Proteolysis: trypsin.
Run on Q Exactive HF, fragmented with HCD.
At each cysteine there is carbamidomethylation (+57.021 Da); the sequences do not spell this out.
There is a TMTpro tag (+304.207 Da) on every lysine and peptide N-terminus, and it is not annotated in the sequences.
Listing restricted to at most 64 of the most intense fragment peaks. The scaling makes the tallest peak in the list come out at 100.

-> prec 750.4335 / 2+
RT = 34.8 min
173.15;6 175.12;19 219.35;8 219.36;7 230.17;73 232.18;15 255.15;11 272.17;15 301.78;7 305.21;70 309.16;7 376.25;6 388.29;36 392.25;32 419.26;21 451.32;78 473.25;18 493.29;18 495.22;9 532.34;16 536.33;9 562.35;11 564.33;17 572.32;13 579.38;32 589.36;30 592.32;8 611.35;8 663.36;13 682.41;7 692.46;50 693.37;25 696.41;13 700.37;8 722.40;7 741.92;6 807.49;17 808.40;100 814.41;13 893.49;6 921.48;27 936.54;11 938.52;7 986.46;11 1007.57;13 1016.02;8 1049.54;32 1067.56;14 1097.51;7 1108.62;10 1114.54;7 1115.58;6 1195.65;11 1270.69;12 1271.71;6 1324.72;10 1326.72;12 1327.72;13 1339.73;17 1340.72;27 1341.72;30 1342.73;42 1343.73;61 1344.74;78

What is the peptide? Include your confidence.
{"STAEDLQK": "99%"}

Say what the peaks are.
{"y1": 451.32, "y2": 579.38, "y3": 692.46, "y4": 807.49, "y5": 936.54, "y6": 1007.57, "y7": 1108.62, "b1": 392.25, "b2": 493.29, "b3": 564.33, "b4": 693.37, "b5": 808.40, "b6": 921.48, "b7": 1049.54, "y2-NH3": 562.35, "a3": 536.33, "a6": 893.49, "precursor-NH3(2+)": 741.92, "tag ion": 305.21}

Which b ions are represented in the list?
b1, b2, b3, b4, b5, b6 and b7.